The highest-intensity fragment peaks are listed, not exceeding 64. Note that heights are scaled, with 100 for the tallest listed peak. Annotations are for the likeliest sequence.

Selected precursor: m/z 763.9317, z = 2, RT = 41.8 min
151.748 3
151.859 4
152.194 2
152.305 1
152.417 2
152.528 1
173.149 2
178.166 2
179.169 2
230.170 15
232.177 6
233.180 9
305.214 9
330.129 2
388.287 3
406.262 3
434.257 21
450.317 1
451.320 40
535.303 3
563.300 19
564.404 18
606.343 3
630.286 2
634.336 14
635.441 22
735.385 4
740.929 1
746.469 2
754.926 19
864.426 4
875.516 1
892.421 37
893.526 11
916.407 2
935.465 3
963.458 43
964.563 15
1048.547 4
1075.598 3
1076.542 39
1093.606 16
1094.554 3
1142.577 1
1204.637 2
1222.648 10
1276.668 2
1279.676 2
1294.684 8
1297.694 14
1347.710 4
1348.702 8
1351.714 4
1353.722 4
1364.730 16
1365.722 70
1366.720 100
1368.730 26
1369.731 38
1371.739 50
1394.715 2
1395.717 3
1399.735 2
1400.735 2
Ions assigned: 451.320 = y1 +K(+304.21); 564.404 = y2 +L; 635.441 = y3 +A; 893.526 = y5 +EE; 964.563 = y6 +A; 1093.606 = y7 +E; 434.257 = b1 +(+304.21)-E; 563.300 = b2 +E; 634.336 = b3 +A; 892.421 = b5 +EE; 963.458 = b6 +A; 1076.542 = b7 +L; 746.469 = y4-H2O; 875.516 = y5-H2O; 1075.598 = y7-H2O; 406.262 = a1; 535.303 = a2; 606.343 = a3; 864.426 = a5; 935.465 = a6; 1048.547 = a7; 754.926 = p-H2O++; 330.129 = int. EAE; 305.214 = whole tag
Interpretation: (+304.21)-EEAEEALK(+304.21)
ID confidence: almost certain, 99%
Also possible: -
PTMs: a TMTpro tag on the N-terminus and a TMTpro tag on K8; Molecular formula: C54[13C]14H113N11[15N]4O23; Monoisotopic mass: 1525.8485 Da; Precursor error: +0.2 ppm; Share of listed intensity explained: 45%; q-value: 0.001; Taxon: Mus musculus; Neutral mass: 1525.849 Da; Stretches of unproven order: none

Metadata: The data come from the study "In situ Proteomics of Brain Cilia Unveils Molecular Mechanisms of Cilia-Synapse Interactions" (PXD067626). Species: Mus musculus. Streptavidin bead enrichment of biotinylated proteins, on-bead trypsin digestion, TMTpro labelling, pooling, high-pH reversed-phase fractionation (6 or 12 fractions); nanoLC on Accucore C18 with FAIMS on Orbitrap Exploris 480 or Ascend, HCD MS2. Protease: trypsin. MS/MS fragmentation: HCD.